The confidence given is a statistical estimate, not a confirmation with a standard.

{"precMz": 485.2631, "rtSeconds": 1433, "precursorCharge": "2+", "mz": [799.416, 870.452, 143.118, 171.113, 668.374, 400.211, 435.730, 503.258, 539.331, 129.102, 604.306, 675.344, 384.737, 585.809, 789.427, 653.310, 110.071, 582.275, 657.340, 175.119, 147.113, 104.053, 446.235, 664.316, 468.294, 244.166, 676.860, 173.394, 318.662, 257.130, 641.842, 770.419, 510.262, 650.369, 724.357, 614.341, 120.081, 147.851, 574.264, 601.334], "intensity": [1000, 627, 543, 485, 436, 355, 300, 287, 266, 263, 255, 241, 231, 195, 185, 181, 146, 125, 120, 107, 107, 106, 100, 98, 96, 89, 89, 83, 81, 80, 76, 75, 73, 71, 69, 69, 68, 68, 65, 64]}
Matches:
  VAMEAHLAK	99%
Formula: C42H72N12O12S | Calculated monoisotopic mass: 968.5113 Da | Explained intensity: 60% | Backbone bonds with an ion: 6 of 8 | Protein: Foldase protein PrsA (prsA, A0A0D8FUV8) | Position in protein: 141-149 | Species: Ferrimicrobium acidiphilum | Cleavage: one end was not made by the enzyme | Order not shown by the fragments: H6-A8
Interpreted peaks: 104.05 M immonium; 110.07 H immonium; 129.10 y1-H2O; 143.12 a2; 147.11 y1; 171.11 b2; 400.21 y7 2+; 435.73 y8 2+; 468.29 y4; 539.33 y5; 650.37 y6-H2O; 668.37 y6; 799.42 y7; 870.45 y8

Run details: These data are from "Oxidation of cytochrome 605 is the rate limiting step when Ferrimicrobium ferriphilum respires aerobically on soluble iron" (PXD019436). Source species: Ferrimicrobium acidiphilum DSM 19497. Sample conditions: run type: fraction series; strain: DSM 19497; material: cells; fraction: basic reverse phase fraction 10. The proteins had been digested by trypsin. Acquisition details: instrument Orbitrap Fusion, fragmentation HCD.